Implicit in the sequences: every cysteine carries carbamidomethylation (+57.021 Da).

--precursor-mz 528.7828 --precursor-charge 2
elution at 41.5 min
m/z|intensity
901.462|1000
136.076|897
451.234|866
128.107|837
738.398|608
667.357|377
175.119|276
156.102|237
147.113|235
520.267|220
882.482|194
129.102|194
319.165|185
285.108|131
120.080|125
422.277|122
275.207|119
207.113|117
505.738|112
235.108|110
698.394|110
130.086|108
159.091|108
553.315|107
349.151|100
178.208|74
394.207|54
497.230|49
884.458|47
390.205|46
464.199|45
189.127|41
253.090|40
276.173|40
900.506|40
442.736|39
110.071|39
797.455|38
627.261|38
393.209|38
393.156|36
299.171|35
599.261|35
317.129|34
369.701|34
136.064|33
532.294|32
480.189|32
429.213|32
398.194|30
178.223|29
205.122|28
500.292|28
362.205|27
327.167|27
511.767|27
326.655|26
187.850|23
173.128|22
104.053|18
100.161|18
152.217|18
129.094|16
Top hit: [Acetyl]-IYANMFKK
Match confidence: 85%
Alternative assignments: another sequence or form 15%
Modified residues: acetylation on the N-terminus
Calculated mass: 1055.5474 Da
Intensity explained: 78%
Bonds covered: 7 of 7
Observed mass: 1055.551 Da
Order not fixed by the main ion series: none
Marked peaks: 104.053 = Imm-M, 120.080 = Imm-F, 128.107 = a1, 129.102 = y1-H2O, 130.086 = y1-NH3, 136.076 = Imm-Y, 147.113 = y1, 156.102 = b1, 207.113 = int(YA-CO), 235.108 = int(YA), 275.207 = y2, 276.173 = int(FK), 317.129 = int(ANM), 319.165 = b2, 349.151 = int(YAN), 362.205 = a3, 369.701 = y6²⁺, 390.205 = b3, 422.277 = y3, 451.234 = y7²⁺, 464.199 = int(ANMF), 480.189 = int(YANM), 520.267 = precursor-NH3²⁺, 553.315 = y4, 667.357 = y5, 738.398 = y6, 901.462 = y7

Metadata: Recorded for this sample: run type: standard; material: synthetic tryptic peptide pool. Instrument = Orbitrap Fusion ETD; fragmentation = HCD. These are synthetic peptides, not a digest.